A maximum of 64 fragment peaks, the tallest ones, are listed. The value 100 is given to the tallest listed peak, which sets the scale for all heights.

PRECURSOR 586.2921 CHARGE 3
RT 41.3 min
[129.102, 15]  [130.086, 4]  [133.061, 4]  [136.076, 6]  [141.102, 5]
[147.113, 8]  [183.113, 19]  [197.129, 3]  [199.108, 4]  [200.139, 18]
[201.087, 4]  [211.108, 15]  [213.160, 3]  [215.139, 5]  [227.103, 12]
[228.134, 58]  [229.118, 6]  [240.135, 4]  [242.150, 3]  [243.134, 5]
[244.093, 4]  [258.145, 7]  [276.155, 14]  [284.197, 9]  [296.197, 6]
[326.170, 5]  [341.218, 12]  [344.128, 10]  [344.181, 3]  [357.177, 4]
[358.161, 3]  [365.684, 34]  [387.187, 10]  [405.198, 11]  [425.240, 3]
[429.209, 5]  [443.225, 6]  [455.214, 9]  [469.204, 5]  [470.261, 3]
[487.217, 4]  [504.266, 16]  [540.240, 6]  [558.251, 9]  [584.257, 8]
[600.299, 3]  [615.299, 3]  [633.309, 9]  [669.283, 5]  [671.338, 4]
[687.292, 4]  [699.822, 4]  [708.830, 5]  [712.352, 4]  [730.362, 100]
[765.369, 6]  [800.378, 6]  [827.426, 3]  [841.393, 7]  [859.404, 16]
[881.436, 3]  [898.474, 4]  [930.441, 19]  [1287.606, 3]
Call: LNIEDK[GG]AEPEVEEK 99%
PTMs: a diglycine remnant of ubiquitin on K6; Calculated mass: 1755.8527 Da; Mass error: +1.0 ppm; Share of listed intensity explained: 82%; Cleavages seen: 11 of 13; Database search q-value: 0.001; From protein: Protein LSM14 homolog car-1 (car-1, Q9XW17); Position in protein: 210-223; Protein's organism: Caenorhabditis elegans; Precursor neutral mass: 1755.854 Da; Residues the ladder does not order: L1-N2, D5-K6
Peak annotations:
[129.102, 15](y1-H2O)  [130.086, 4](y1-NH3)  [133.061, 4](n/a)  [136.076, 6](n/a)  [141.102, 5](n/a)
[147.113, 8](y1)  [183.113, 19](n/a)  [197.129, 3](n/a)  [199.108, 4](EP-CO internal)  [200.139, 18](a2)
[201.087, 4](AE internal)  [211.108, 15](b2-NH3)  [213.160, 3](n/a)  [215.139, 5](IE-CO internal)  [227.103, 12](EP internal)
[228.134, 58](b2)  [229.118, 6](EV internal)  [240.135, 4](n/a)  [242.150, 3](n/a)  [243.134, 5](IE internal)
[244.093, 4](n/a)  [258.145, 7](y2-H2O)  [276.155, 14](y2)  [284.197, 9](n/a)  [296.197, 6](n/a)
[326.170, 5](PEV internal)  [341.218, 12](b3)  [344.128, 10](n/a)  [344.181, 3](n/a)  [357.177, 4](NIE internal)
[358.161, 3](IED internal)  [365.684, 34](y6^2+)  [387.187, 10](y3-H2O)  [405.198, 11](y3)  [425.240, 3](n/a)
[429.209, 5](DK[GG]A internal)  [443.225, 6](K[GG]AE internal)  [455.214, 9](EPEV internal)  [469.204, 5](EDK[GG]-H2O internal)  [470.261, 3](b4)
[487.217, 4](EDK[GG] internal)  [504.266, 16](y4)  [540.240, 6](n/a)  [558.251, 9](EDK[GG]A internal)  [584.257, 8](PEVEE internal)
[600.299, 3](IEDK[GG] internal)  [615.299, 3](y5-H2O)  [633.309, 9](y5)  [669.283, 5](n/a)  [671.338, 4](n/a)
[687.292, 4](n/a)  [699.822, 4](y11-H2O^2+)  [708.830, 5](y11^2+)  [712.352, 4](y6-H2O)  [730.362, 100](y6)
[765.369, 6](y12^2+)  [800.378, 6](n/a)  [827.426, 3](b6)  [841.393, 7](y7-H2O)  [859.404, 16](y7)
[881.436, 3](b7-NH3)  [898.474, 4](n/a)  [930.441, 19](y8)  [1287.606, 3](y10)

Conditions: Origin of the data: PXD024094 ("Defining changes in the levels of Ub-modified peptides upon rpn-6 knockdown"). Sample origin: Caenorhabditis elegans. Experimental condition: material: whole worms; genotype: wild type; time: day 5 of adulthood; extract: diGly (K-ε-GG) peptide enrichment; treatment: vector RNAi (control). Protease for the digest: trypsin. Acquired on Q Exactive HF with HCD.